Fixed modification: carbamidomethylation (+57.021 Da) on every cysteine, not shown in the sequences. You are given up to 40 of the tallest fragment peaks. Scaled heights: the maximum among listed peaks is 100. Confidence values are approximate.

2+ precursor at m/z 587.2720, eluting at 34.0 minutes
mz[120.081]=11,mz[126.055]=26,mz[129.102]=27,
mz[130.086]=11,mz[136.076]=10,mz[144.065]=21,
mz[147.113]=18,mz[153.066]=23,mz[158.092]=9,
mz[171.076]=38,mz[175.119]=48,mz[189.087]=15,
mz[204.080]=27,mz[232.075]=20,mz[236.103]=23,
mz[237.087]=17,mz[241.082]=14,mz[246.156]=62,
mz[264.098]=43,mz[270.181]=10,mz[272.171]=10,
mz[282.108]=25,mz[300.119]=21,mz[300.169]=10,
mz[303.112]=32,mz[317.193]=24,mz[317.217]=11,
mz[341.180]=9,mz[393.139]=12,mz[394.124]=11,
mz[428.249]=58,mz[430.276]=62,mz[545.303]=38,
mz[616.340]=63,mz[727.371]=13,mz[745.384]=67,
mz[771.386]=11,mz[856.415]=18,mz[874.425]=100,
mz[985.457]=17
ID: [Acetyl]-EQEEADIAAR (99%)
Modified residues: acetylation on the N-terminus
Formula: C47H76N14O21
Calculated monoisotopic mass: 1172.5309 Da
Intensity explained: 55%
Cleavages seen: 8 of 9
Measured neutral mass: 1172.529 Da
Order not shown by the fragments: E1-Q2
Ions assigned: 175.119 [y1] | 246.156 [y2] | 317.193 [y3] | 430.276 [y4] | 545.303 [y5] | 616.340 [y6] | 745.384 [y7] | 874.425 [y8] | 300.119 [b2] | 158.092 [y1-NH3] | 300.169 [y3-NH3] | 727.371 [y7-H2O] | 856.415 [y8-H2O] | 985.457 [y9-NH3] | 282.108 [b2-H2O] | 144.065 [a1]

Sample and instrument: Sample from Homo sapiens. Recorded for this sample: clinical group: histologically normal; time: adult; material: rectum; extract: SDS-PAGE gel protein fractionation; method: gel fractionation, LTQ Orbitrap Elite; fraction: 11. Protease used: trypsin. The spectra were recorded with HCD fragmentation.